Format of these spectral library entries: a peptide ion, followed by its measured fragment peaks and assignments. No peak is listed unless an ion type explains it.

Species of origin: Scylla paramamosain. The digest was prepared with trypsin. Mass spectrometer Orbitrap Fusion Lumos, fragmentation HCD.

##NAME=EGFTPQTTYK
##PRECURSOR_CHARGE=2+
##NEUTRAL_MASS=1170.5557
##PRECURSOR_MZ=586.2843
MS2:
101.071: 5 "immonium Q"
102.055: 9 "a1"
120.081: 100 "immonium F"
129.102: 33 "y1-H2O"
130.086: 13 "y1-NH3"
136.076: 47 "immonium Y"
147.113: 23 "y1"
159.076: 7 "a2"
169.061: 14 "b2-H2O"
187.071: 18 "b2"
306.145: 6 "a3"
309.156: 9 "int(TPQ-H2O)"
310.176: 17 "y2"
316.129: 6 "b3-H2O"
327.166: 16 "int(TPQ)"
369.195: 16 "y6++"
411.224: 17 "y3"
417.176: 10 "b4-H2O"
428.213: 8 "int(TPQT)"
512.271: 32 "y4"
591.276: 4 "int(PQTTY)"
622.320: 5 "y5-H2O"
623.302: 10 "y5-NH3"
640.330: 11 "y5"
719.372: 8 "y6-H2O"
737.382: 70 "y6"
838.429: 12 "y7"
//
Confidence in the match: 0.99

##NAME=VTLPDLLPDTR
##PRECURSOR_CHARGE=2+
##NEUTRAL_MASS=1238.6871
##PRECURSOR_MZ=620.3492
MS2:
112.087: 5 "immonium R-NH3"
158.092: 15 "y1-NH3"
173.128: 9 "a2"
175.119: 100 "y1"
183.113: 16 "b2-H2O"
201.123: 12 "b2"
276.167: 54 "y2"
296.197: 5 "b3-H2O"
411.260: 5 "b4"
471.219: 8 "y4-NH3"
488.245: 20 "y4"
601.329: 10 "y5"
714.414: 23 "y6"
829.440: 18 "y7"
926.493: 44 "y8"
//
Confidence in the match: 0.99

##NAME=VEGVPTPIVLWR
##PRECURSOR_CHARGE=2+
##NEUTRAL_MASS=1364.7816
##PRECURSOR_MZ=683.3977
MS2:
102.055: 8 "immonium E"
159.092: 5 "immonium W"
175.119: 21 "y1"
201.123: 49 "a2"
229.118: 82 "b2"
258.145: 5 "a3"
268.129: 6 "b3-H2O"
286.140: 100 "b3"
298.176: 5 "int(VPT)"
310.213: 21 "int(PIV)"
312.192: 5 "int(TPI)"
344.171: 6 "y2-NH3"
361.199: 7 "y2"
392.249: 4 "y6++"
409.245: 11 "int(PTPI)"
411.260: 5 "int(TPIV)"
423.296: 8 "int(PIVL)"
457.255: 4 "y3-NH3"
508.312: 8 "int(PTPIV)"
573.350: 15 "y4"
621.396: 5 "int(PTPIVL)"
686.435: 17 "y5"
783.487: 26 "y6"
884.534: 4 "y7"
963.578: 4 "y8-H2O"
981.588: 66 "y8"
1137.677: 4 "y10"
//
Confidence in the match: 0.99

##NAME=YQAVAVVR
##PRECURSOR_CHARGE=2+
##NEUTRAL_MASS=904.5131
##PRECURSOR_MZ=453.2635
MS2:
101.071: 8 "immonium Q"
112.087: 5 "immonium R-NH3"
136.076: 100 "immonium Y"
157.108: 3 "y1-H2O"
158.092: 12 "y1-NH3"
175.119: 62 "y1"
242.150: 18 "int(AVA)"
257.161: 12 "y2-NH3"
270.182: 4 "int(VAV)"
274.187: 6 "y2"
275.103: 6 "b2-NH3"
292.129: 14 "b2"
341.218: 7 "int(AVAV)"
356.230: 4 "y3-NH3"
363.166: 3 "b3"
373.256: 5 "y3"
444.293: 16 "y4"
543.361: 16 "y5"
614.398: 62 "y6"
725.430: 18 "y7-NH3"
742.458: 8 "y7"
//
Confidence in the match: 0.99